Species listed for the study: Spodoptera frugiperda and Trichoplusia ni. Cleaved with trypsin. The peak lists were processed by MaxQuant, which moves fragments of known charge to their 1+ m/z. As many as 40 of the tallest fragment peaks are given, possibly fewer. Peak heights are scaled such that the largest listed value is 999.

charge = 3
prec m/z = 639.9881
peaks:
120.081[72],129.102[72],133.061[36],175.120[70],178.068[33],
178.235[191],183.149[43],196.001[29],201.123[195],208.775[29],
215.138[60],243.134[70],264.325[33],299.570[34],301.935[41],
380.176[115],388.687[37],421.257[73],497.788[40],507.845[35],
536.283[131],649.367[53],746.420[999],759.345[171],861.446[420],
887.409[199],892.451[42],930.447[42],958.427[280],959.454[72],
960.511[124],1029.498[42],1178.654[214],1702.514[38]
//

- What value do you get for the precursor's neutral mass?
  Result 1916.942 Da; calc: (m/z − 1.00728) × 3.

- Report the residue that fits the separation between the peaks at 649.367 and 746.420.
  The gap equals 97.053 and corresponds to proline (P), which has a residue mass of 97.053.

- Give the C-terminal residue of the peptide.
  R (arginine).

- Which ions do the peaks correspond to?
  * 175.120 = y1
* 421.257 = y3
* 536.283 = y4
* 649.367 = y5
* 746.420 = y6
* 861.446 = y7
* 960.511 = y8
* 759.345 = b6
* 380.176 = b6^2+
* 887.409 = b7
* 120.081 = b2-17^2+

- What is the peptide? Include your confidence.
  VRDLC[+57.0215]DQAVDPLDFVR
Reliability: 0.99

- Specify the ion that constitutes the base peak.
  The identity of the m/z 746.420 peak is y6: the last 6 residues (PLDFVR), charge 1+.

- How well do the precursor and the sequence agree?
  With a calculated m/z of 639.9878, the error comes to +0.5 ppm.

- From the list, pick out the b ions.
  b6 and b7.